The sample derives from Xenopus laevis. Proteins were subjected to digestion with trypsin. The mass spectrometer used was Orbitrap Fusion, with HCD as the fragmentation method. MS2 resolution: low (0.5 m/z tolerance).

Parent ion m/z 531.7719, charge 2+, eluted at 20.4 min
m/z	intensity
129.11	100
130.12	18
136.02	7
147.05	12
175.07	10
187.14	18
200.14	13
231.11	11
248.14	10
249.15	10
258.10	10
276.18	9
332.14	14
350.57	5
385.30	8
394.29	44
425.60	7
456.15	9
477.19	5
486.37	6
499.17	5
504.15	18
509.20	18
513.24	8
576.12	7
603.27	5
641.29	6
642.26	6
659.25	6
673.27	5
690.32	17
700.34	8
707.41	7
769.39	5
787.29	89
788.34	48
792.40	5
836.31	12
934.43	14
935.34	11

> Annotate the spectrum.
129.11 -> y1-H2O, 147.05 -> y1, 248.14 -> a2, 258.10 -> b2-H2O or y2-NH3, 276.18 -> b2, 332.14 -> y3, 385.30 -> y7-H2O++, 394.29 -> y7++, 504.15 -> y5, 673.27 -> y6-NH3, 690.32 -> y6, 769.39 -> y7-H2O, 787.29 -> y7, 934.43 -> y8

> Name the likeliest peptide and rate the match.
KFPWGDGQK
Reliability: 99%

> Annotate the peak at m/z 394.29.
m/z 394.29 is y7++: the last 7 residues (PWGDGQK), charge 2+.

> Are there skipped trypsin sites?
The peptide has 1, after K1.

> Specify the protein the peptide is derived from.
Cytochrome c oxidase subunit (cox6a1.L, Q4FZP3), residues 83 to 91.

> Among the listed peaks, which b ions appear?
b2.